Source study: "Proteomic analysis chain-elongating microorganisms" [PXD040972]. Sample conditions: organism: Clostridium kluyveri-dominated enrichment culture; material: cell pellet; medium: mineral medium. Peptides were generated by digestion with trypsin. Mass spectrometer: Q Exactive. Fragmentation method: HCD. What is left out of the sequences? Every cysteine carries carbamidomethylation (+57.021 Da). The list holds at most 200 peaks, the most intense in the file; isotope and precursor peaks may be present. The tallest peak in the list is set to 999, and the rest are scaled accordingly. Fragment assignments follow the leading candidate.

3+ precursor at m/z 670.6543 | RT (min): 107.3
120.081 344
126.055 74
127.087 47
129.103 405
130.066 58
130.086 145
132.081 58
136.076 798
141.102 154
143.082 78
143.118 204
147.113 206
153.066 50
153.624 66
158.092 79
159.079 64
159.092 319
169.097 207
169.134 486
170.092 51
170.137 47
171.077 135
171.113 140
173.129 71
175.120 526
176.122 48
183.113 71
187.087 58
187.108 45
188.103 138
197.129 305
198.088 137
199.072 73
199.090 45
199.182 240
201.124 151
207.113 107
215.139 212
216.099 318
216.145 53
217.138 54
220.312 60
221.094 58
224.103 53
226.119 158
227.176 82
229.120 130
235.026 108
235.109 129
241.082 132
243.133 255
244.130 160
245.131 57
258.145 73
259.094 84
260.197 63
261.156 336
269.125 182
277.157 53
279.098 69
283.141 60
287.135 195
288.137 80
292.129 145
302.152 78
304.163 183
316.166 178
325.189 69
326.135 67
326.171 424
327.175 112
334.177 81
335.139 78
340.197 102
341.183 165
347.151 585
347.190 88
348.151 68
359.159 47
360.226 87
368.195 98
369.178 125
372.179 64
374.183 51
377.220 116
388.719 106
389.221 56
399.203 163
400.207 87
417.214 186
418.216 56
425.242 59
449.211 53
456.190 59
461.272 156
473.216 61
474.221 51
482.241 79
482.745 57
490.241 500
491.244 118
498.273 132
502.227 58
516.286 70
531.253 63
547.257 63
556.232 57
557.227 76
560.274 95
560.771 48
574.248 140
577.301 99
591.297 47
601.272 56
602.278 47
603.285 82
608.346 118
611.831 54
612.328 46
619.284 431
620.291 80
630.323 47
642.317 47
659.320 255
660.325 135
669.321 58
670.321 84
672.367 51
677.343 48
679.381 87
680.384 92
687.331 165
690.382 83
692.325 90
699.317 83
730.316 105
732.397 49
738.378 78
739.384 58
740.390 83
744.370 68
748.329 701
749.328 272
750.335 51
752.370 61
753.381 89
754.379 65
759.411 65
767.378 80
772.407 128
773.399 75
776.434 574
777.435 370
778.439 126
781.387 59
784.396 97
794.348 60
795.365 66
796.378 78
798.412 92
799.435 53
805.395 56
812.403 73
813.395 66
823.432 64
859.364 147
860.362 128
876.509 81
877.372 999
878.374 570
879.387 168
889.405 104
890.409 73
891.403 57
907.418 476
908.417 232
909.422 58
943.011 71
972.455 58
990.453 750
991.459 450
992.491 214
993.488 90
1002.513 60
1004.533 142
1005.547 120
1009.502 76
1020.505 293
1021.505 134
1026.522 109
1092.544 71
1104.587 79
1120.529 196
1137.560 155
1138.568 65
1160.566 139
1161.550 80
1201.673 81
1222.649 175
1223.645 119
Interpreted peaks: 175.120 (y1), 304.163 (y2), 490.241 (y3), 619.284 (y4), 748.329 (y5), 877.372 (y6), 990.453 (y7), 1160.566 (y9), 216.099 (b2), 574.248 (b5), 687.331 (b6), 907.418 (b8), 1020.505 (b9), 158.092 (y1-NH3), 287.135 (y2-NH3), 473.216 (y3-NH3), 601.272 (y4-H2O), 730.316 (y5-H2O), 859.364 (y6-H2O), 198.088 (b2-H2O), 199.072 (b2-NH3), 556.232 (b5-H2O), 557.227 (b5-NH3), 889.405 (b8-H2O), 188.103 (a2), 334.177 (int(IYG)), 359.159 (int(DKD)), 372.179 (int(IEE)), 136.076 (Imm-Y), 159.092 (Imm-W), 176.122 (y1 isotope), 199.090 (b2-H2O isotope), 288.137 (y2-NH3 isotope), 491.244 (y3 isotope), 620.291 (y4 isotope), 749.328 (y5 isotope), 750.335 (y5 2nd isotope), 860.362 (y6-H2O isotope), 878.374 (y6 isotope), 890.409 (b8-H2O isotope), 908.417 (b8 isotope), 909.422 (b8 2nd isotope), 991.459 (y7 isotope), 1021.505 (b9 isotope)
Sequence: NTDKDIYGIIEEEWER, 99%
Molecular formula: C88H132N22O32; Mass error: +1.6 ppm; Matched intensity: 37%; Bond coverage: 12 of 15; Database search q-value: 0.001; Precursor neutral mass: 2008.941 Da; Order not fixed by the main ion series: N1-T2, D3-D5